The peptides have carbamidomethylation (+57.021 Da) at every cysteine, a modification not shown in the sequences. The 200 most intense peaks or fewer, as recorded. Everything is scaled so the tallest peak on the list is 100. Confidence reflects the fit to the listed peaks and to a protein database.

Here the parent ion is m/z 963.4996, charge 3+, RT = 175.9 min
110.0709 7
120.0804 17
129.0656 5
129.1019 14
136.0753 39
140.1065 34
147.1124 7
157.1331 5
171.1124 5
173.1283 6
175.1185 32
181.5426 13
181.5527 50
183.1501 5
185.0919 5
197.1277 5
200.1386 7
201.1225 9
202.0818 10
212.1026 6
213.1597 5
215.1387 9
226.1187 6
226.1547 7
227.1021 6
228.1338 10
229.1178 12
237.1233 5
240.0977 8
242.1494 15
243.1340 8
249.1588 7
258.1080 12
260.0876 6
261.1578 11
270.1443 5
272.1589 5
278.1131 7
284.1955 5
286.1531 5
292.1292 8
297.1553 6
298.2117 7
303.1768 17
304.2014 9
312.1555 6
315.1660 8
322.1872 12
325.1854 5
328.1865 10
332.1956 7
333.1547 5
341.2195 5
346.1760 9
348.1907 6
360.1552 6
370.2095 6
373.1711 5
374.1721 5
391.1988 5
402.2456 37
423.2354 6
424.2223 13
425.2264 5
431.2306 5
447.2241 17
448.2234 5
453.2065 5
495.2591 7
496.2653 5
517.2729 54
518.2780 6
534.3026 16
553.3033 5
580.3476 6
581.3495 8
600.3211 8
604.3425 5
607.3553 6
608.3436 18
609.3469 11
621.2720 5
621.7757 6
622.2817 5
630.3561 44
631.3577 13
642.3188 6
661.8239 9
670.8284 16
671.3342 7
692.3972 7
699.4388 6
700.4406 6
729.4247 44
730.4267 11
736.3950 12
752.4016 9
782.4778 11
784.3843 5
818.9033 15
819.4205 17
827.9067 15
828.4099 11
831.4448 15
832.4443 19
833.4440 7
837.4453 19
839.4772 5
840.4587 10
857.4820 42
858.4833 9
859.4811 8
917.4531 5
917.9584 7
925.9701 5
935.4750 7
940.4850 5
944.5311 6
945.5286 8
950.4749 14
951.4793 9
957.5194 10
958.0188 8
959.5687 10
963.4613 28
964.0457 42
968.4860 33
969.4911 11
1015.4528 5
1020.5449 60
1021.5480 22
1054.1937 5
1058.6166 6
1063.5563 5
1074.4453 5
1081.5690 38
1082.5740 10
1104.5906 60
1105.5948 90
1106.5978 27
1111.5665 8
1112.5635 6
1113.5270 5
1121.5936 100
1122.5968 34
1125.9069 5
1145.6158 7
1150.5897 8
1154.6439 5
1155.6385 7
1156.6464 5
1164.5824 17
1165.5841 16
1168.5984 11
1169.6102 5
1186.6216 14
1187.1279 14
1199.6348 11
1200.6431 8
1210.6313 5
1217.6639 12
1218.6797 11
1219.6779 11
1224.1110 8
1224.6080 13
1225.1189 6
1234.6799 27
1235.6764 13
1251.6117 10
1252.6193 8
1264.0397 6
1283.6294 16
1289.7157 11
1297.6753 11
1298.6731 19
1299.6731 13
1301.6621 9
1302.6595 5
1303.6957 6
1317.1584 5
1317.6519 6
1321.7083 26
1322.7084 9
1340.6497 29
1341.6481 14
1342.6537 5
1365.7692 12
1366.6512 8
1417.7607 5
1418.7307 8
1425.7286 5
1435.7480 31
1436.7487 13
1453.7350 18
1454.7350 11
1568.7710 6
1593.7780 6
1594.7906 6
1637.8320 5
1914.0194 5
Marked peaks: 1121.5936 y(9), 1020.5449 y(8), 517.2729 y(4), 630.3561 y(5), 729.4247 y(6), 857.4820 y(7), 136.0753 imm Y, 1081.5690 b(9), 402.2456 y(3), 1122.5968 y(9) M+1, 968.4860 b(8), 175.1185 y(1), 1435.7480 y(12), 1340.6497 b(12), 1234.6799 y(10), 1321.7083 y(11), 1021.5480 y(8) M+1, 837.4453 b(7), 1453.7350 b(13), 303.1768 y(2), 1283.6294 b(11), 670.8284 b(12)++, 818.9033 b(15)-H2O++, 827.9067 b(15)++, 950.4749 b(8)-H2O, 1341.6481 b(12) M+1, 1436.7487 y(12) M+1, 1235.6764 y(10) M+1, 631.3577 y(5) M+1, 736.3950 b(6), 322.1872 b(3), 229.1178 int. LD, 828.4099 b(15)++ M+1, 969.4911 b(8) M+1, 730.4267 y(6) M+1, 1454.7350 b(13) M+1, 1168.5984 b(10), 1082.5740 b(9) M+1, 840.4587 y(7)-NH3, 202.0818 int. NS, 328.1865 int. VLD, 228.1338 int. LN, 215.1387 int. LT, 201.1225 int. LS, 661.8239 b(12)-H2O++, 1322.7084 y(11) M+1, 951.4793 b(8)-H2O M+1, 858.4833 y(7) M+1, 346.1760 int. TML, 292.1292 int. YQ, 315.1660 int. LNS, 1418.7307 y(12)-NH3, 1150.5897 b(10)-H2O, 859.4811 y(7) M+2, 671.3342 b(12)++ M+1, 200.1386 int. LN-CO, 110.0709 imm H, 260.0876 int. SDG, 297.1553 int. LNS-H2O, 173.1283 int. LS-CO, 1303.6957 y(11)-H2O, 607.3553 b(5), 518.2780 y(4) M+1, 642.3188 b(11)++, 423.2354 b(4), 1063.5563 b(9)-H2O, 391.1988 int. YQV, 171.1124 int. GL, 784.3843 b(14)++, 373.1711 int. LSDG, 286.1531 y(2)-NH3, 839.4772 y(7)-H2O, 1169.6102 b(10) M+1, 940.4850 a(8), 197.1277 int. LT-H2O, 1342.6537 b(12) M+2, 157.1331 a(2), 213.1597 int. VL, 341.2195 int. QVL, 925.9701 b(17)-H2O++
Putative peptide: IAHTK(prop)ETMLSDGLNSLTYQVLDVQR
Reliability: 90%
Alternative assignments: none in contention
Elemental formula: C125H206N34O42S
Precursor mass error: +0.7 ppm
Cleavages seen: 22 of 24
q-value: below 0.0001
Protein match: Beta-1,4-galactosyltransferase 1 (B4GALT1, P15291)
Residues: 359-383
Organism: Homo sapiens
Order taken from the database: I1-H3

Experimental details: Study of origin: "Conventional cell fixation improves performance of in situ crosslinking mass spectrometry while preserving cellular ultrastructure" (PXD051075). The study covers Escherichia coli and Homo sapiens. Recorded for this sample: strain: A549; material: cells; treatment: 4% formaldehyde fixation; dose: 1 mM labeling reagent; time: 30 min labeling; medium: Ham's F-12K with 10% FBS. Digestion: trypsin. Mass spectrometer Orbitrap Eclipse, fragmentation HCD.